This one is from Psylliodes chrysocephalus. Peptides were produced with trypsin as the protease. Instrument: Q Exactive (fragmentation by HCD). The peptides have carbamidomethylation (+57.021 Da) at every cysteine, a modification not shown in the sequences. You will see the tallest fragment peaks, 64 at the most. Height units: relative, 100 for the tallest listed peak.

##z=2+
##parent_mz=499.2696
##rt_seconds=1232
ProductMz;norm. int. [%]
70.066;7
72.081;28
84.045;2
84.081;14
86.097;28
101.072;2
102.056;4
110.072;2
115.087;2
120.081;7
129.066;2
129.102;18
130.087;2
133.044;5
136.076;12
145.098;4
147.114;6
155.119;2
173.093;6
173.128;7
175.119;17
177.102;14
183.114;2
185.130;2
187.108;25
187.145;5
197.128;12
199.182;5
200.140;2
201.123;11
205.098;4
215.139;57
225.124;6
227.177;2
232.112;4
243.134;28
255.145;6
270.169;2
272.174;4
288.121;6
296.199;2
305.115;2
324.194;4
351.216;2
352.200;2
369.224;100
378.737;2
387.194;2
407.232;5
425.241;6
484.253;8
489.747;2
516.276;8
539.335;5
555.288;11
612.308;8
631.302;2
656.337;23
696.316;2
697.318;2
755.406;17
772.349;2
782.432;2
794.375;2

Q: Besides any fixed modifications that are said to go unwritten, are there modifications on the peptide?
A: No, none to report.

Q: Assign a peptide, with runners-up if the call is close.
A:
- EIVTADPPR - 0.99

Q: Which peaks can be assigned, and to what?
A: 175.12 (y1), 272.17 (y2), 369.22 (y3), 484.25 (y4), 555.29 (y5), 656.34 (y6), 755.41 (y7), 243.13 (b2), 255.15 (y2-NH3), 351.22 (y3-H2O), 352.20 (y3-NH3), 225.12 (b2-H2O), 324.19 (b3-H2O), 425.24 (b4-H2O), 102.06 (a1), 215.14 (a2), 145.10 (internal TA-CO), 173.09 (internal TA), 173.13 (internal VT-CO), 183.11 (internal VT-H2O), 201.12 (internal VT), 288.12 (internal TAD), 70.07 (Imm-P), 72.08 (Imm-V), 84.05 (Imm-E-H2O), 86.10 (Imm-L/I)

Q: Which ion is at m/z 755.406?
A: The ion observed at m/z 755.406 is y7. It represents the last 7 residues (VTADPPR), charge 1+.